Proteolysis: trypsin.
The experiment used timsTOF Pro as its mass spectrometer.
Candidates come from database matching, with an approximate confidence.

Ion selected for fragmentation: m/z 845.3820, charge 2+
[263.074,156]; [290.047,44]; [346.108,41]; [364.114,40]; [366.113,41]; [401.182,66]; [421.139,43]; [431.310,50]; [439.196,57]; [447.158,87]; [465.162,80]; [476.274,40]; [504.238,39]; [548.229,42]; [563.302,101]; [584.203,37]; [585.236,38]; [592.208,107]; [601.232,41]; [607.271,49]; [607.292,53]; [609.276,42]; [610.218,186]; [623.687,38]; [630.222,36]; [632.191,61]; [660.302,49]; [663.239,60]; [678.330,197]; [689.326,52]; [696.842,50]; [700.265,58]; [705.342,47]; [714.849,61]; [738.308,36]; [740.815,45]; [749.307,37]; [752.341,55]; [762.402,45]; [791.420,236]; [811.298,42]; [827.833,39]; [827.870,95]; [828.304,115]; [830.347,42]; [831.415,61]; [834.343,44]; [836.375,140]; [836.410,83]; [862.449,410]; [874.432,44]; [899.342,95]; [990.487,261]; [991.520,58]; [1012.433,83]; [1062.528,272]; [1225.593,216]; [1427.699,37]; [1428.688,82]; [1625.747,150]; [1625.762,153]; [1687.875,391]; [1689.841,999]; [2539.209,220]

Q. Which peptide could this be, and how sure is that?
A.
1) DM[Oxidation]TTYAEALDSDTLK - confident, 99%

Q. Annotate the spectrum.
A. 263.074 b(2), 346.108 b(3)-H2O, 364.114 b(3), 447.158 b(4)-H2O, 465.162 b(4), 476.274 y(4), 563.302 y(5), 610.218 b(5)-H2O, 678.330 y(6), 705.342 y(13)-H2O++, 791.420 y(7), 828.304 b(7), 836.375 prec-H2O++, 862.449 y(8), 899.342 b(8), 1012.433 b(9), 1062.528 y(10), 1225.593 y(11), 1427.699 y(13)

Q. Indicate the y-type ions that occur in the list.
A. y4, y5, y6, y7, y8, y10, y11 and y13.

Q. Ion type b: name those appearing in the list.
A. b2, b3, b4, b7, b8 and b9.

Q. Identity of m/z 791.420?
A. The signal at m/z 791.420 corresponds to y(7), namely the last 7 residues (LDSDTLK), charge 1+.